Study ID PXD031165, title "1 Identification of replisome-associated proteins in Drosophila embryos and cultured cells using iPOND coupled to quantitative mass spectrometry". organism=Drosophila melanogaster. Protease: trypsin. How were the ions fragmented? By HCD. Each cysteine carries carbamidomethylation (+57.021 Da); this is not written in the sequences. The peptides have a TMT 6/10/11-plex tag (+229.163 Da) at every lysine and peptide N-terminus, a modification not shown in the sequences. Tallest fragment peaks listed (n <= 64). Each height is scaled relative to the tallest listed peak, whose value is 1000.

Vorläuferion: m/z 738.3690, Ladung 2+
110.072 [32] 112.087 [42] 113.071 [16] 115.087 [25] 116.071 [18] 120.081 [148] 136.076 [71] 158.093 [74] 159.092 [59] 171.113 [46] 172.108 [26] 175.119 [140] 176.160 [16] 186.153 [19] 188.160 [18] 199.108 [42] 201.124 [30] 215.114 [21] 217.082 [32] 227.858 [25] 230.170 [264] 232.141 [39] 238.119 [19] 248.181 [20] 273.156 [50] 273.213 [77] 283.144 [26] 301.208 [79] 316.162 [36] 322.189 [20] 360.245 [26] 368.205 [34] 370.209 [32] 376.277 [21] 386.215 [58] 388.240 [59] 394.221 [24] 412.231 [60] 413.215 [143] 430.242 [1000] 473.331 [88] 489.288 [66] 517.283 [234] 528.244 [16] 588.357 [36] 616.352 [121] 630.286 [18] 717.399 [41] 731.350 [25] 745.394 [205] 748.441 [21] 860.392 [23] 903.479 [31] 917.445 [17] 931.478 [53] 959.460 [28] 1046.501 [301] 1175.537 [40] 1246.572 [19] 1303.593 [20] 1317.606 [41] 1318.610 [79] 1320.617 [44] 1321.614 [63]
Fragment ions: 112.087 [imm. R-NH3] | 158.093 [y1-NH3] | 159.092 [imm. W] | 171.113 [PT-CO internal] | 175.119 [y1] | 199.108 [PT internal] | 215.114 [y2-NH3] | 217.082 [SE internal] | 230.170 [whole tag] | 232.141 [y2] | 273.213 [a1] | 301.208 [b1] | 316.162 [y3-NH3] | 360.245 [a2] | 388.240 [b2] | 412.231 [y4-H2O] | 413.215 [y4-NH3] | 430.242 [y4] | 489.288 [a3] | 517.283 [b3] | 528.244 [y5-NH3] | 588.357 [a4] | 616.352 [b4] | 717.399 [a5] | 731.350 [y6] | 745.394 [b5] | 860.392 [y7] | 903.479 [a6] | 931.478 [b6] | 959.460 [y8] | 1046.501 [b7] | 1175.537 [y10]
Putative peptide: ASEVEWDPTGR [99%]
PTMs: only the fixed ones
Theoretical neutral mass: 1474.7255 Da
Explained intensity: 75%
Backbone bonds with an ion: 9 of 10
Precursor neutral mass: 1474.723 Da